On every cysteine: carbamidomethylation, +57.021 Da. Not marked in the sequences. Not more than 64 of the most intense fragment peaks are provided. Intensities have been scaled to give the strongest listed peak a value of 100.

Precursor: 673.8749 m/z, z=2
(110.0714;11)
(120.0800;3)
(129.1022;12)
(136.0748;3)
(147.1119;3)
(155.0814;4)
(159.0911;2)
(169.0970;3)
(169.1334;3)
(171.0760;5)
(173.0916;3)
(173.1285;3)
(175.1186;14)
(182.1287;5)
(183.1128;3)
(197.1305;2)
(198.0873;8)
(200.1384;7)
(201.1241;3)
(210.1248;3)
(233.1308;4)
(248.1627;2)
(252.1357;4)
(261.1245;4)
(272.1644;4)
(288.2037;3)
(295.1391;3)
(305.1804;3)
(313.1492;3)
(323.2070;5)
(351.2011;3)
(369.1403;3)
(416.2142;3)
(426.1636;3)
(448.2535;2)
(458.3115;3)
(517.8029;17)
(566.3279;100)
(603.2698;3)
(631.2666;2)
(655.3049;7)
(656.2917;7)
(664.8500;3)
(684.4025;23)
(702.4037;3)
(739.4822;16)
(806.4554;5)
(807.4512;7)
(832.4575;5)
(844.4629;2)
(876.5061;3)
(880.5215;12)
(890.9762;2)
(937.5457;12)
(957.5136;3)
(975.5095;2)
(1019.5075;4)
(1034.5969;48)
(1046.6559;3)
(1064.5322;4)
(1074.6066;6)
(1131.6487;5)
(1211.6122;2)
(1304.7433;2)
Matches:
1) GSAPPGPVPEGLIR (confidence 0.99)
Modifications: none | Bond coverage: 8 of 13 | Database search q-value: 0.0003 | Stretches of unproven order: G1-A3, P7-V8, P9-E10, G11-L12
Ion assignments: PG internal = 155.08 | AP internal = 169.10 | y1 = 175.12 | b3-18 = 198.09 | PPG internal = 252.14 | y2 = 288.20 | b4-18 = 295.14 | b4 = 313.15 | PGPV internal = 351.20 | PPGPV internal = 448.25 | y4 = 458.31 | y10^2+ = 517.80 | y11^2+ = 566.33 | y6 = 684.40 | y8 = 880.52 | y9 = 937.55 | y10 = 1034.60 | y11 = 1131.65

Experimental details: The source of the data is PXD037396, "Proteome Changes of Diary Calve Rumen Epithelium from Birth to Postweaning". The biological material was derived from Bos taurus. Protein digestion was performed with trypsin. The fragmentation method was HCD, and the measurements were made on Q Exactive HF.